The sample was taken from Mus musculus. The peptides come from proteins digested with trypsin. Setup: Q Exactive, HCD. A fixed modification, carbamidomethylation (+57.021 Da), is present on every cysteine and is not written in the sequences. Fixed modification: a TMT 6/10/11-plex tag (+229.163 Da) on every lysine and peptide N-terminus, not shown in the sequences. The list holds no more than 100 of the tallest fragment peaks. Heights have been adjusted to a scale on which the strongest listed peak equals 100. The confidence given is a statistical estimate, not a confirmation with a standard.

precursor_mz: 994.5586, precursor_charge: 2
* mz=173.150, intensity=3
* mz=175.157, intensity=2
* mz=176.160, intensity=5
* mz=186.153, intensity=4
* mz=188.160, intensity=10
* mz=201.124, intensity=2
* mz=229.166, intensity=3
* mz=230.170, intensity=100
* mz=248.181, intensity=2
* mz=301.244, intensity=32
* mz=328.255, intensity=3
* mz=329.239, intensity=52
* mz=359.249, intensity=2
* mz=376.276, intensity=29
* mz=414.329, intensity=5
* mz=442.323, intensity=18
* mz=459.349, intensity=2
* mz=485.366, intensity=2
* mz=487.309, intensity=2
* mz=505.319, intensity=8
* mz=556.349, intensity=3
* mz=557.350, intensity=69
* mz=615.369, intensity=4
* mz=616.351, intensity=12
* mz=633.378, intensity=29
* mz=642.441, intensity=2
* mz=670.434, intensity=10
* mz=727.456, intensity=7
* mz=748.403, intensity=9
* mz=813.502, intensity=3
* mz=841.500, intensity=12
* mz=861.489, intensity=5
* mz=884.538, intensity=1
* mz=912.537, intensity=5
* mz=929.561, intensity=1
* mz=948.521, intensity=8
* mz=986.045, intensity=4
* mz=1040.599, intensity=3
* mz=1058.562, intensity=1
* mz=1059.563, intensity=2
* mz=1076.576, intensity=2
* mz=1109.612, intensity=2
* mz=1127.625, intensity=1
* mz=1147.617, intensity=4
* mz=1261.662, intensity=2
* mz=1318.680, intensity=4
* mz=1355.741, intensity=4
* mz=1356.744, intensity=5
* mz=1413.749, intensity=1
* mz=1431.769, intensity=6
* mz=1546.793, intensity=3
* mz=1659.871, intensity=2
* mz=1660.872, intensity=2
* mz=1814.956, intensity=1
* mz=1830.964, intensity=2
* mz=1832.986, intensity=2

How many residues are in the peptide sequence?
It contains 14 residues.

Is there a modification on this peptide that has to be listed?
No, nothing to report.

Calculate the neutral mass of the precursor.
Evaluating 2 × (m/z − 1.00728) gives 1987.103 Da.

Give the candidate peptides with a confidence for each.
- VIDLGNAQSLDQEK, 99%

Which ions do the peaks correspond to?
m/z 201.124: internal SL
m/z 230.170: cleaved tag
m/z 301.244: a(1)
m/z 329.239: b(1)
m/z 359.249: y(1)-NH3
m/z 376.276: y(1)
m/z 414.329: a(2)
m/z 442.323: b(2)
m/z 487.309: y(2)-H2O
m/z 505.319: y(2)
m/z 557.350: b(3)
m/z 615.369: y(3)-H2O
m/z 616.351: y(3)-NH3
m/z 633.378: y(3)
m/z 642.441: a(4)
m/z 670.434: b(4)
m/z 727.456: b(5)
m/z 748.403: y(4)
m/z 813.502: a(6)
m/z 841.500: b(6)
m/z 861.489: y(5)
m/z 884.538: a(7)
m/z 912.537: b(7)
m/z 948.521: y(6)
m/z 986.045: parent-NH3^2+
m/z 1040.599: b(8)
m/z 1058.562: y(7)-H2O
m/z 1059.563: y(7)-NH3
m/z 1076.576: y(7)
m/z 1109.612: b(9)-H2O
m/z 1127.625: b(9)
m/z 1147.617: y(8)
m/z 1261.662: y(9)
m/z 1318.680: y(10)
m/z 1355.741: b(11)
m/z 1356.744: b(11) iso1
m/z 1413.749: y(11)-H2O
m/z 1431.769: y(11)
m/z 1546.793: y(12)
m/z 1659.871: y(13)
m/z 1660.872: y(13) iso1